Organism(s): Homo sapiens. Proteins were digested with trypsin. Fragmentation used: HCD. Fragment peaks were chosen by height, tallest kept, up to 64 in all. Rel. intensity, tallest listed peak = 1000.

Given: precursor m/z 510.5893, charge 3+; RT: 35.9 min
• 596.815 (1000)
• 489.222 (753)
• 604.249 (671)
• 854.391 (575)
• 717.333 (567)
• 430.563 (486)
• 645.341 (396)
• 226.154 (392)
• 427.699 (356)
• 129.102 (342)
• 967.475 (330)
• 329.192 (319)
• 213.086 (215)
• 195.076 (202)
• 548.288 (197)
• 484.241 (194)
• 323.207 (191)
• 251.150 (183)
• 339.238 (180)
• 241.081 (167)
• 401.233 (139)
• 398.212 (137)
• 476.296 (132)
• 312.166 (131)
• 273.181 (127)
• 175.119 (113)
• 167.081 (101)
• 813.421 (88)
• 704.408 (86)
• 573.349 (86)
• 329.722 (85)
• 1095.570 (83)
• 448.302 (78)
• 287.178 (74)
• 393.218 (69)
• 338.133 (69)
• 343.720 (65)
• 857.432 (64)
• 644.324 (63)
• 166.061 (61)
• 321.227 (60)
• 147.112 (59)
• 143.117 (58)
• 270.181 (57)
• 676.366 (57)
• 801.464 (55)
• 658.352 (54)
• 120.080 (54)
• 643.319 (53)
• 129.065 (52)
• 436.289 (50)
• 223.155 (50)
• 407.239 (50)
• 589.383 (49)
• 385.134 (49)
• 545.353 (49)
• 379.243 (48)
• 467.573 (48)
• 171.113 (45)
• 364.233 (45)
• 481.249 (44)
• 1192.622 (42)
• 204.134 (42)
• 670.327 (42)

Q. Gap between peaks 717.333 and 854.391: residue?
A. Here the gap is 137.058, a match for histidine (H) with its residue mass of 137.059.

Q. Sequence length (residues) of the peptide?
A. It has 13 residues.

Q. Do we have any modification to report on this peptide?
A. Modified: yes (cyclisation to pyroglutamate on the N-terminus and carbamidomethylation on C10).

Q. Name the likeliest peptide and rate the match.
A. (pyro)-QEPPKIHLDC(cam)PGR
Certainty: confident, 99%

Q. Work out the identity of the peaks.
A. 175.119 -> y1, 329.192 -> y3, 489.222 -> y4, 604.249 -> y5, 717.333 -> y6, 854.391 -> y7, 427.699 -> y7²⁺, 967.475 -> y8, 484.241 -> y8²⁺, 1095.570 -> y9, 548.288 -> y9²⁺, 1192.622 -> y10, 596.815 -> y10²⁺, 645.341 -> y11²⁺, 430.563 -> y11³⁺, 241.081 -> b2, 338.133 -> b3, 676.366 -> b6, 813.421 -> b7, 312.166 -> y3-NH3, 658.352 -> b6-H2O, 398.212 -> b7-H2O²⁺, 213.086 -> a2, 223.155 -> int(IH-CO), 226.154 -> int(PK), 251.150 -> int(IH), 323.207 -> int(PPK), 339.238 -> int(PKI), 364.233 -> int(IHL), 379.243 -> int(KIH), 436.289 -> int(PPKI), 476.296 -> int(PKIH), 573.349 -> int(PPKIH), 589.383 -> int(PKIHL), 704.408 -> int(PKIHLD)